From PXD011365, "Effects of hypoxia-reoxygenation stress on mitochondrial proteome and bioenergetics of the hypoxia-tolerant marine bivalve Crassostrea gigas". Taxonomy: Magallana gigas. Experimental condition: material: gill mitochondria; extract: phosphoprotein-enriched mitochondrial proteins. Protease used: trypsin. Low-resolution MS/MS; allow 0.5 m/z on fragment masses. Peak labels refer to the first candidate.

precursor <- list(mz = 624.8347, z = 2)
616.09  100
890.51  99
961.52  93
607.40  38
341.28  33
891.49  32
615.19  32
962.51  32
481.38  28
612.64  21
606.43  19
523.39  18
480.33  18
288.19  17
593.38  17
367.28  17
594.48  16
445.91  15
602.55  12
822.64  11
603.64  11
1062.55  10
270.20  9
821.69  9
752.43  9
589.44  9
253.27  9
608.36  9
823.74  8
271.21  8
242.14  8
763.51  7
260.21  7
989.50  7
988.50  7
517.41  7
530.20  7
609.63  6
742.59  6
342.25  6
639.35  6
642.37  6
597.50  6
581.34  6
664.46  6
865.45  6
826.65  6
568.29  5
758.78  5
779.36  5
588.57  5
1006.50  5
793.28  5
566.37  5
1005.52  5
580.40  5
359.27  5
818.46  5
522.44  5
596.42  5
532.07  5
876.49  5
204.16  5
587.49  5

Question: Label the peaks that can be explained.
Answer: 204.16 y2 +GK, 367.28 y3 +Y, 480.33 y4 +L, 593.38 y5 +L, 664.46 y6 +A, 890.51 y8 +PE, 445.91 y8^2+, 961.52 y9 +A, 481.38 y9^2+, 1062.55 y10 +T, 288.19 b2 +WT, 359.27 b3 +A, 270.20 b2-18, 341.28 b3-18, 260.21 a2, 616.09 precursor-18^2+, 891.49 y8 M+1, 962.51 y9 M+1

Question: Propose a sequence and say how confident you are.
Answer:
- WTAPEALLYGK - secure